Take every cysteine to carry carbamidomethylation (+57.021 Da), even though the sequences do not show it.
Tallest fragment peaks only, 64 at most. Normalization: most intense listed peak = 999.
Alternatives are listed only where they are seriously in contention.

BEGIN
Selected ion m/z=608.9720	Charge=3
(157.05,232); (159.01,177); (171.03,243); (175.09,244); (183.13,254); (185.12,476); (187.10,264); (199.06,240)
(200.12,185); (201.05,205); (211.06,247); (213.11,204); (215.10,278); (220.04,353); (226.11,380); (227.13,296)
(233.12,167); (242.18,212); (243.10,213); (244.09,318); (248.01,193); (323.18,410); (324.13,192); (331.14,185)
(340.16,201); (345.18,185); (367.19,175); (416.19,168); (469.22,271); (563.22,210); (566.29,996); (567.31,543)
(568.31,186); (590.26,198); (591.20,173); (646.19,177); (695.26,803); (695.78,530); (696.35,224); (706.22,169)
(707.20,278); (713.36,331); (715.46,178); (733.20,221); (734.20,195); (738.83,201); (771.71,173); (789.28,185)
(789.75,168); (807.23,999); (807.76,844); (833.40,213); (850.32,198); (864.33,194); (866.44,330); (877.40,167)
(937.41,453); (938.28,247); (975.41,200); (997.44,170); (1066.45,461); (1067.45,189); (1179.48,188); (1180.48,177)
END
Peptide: CSTSPLLEACE[Methyl]FLRK - 0.90
Modifications: methylation on E11; Theoretical neutral mass: 1823.8910 Da; Bonds covered: 11 of 14; From protein: Lactotransferrin (LTF, P02788); Protein positions: 696-710; Organism: Homo sapiens; Residues the ladder does not order: P5-L6, L13-K15
Matched peaks:
y3: 416.19
y4: 563.22
y5: 706.22
y6: 866.44
y7: 937.41
y7 2+: 469.22
y8: 1066.45
y9: 1179.48
y9 2+: 590.26
y11 2+: 695.26
y12 2+: 738.83
y13 2+: 789.28
y14 2+: 833.40
b2: 248.01
b6: 646.19
b3-H2O: 331.14
a2: 220.04
y7 isotope: 938.28
y8 isotope: 1067.45
y9 isotope: 1180.48

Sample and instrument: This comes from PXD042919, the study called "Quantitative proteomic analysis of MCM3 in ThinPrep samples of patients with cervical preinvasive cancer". The specimen is from Homo sapiens. The sample: material: cervical cytology cells (ThinPrep liquid-based sample); method: Orbitrap Fusion Lumos, DDA. Digested with trypsin. Fragment tolerance: 0.5 m/z.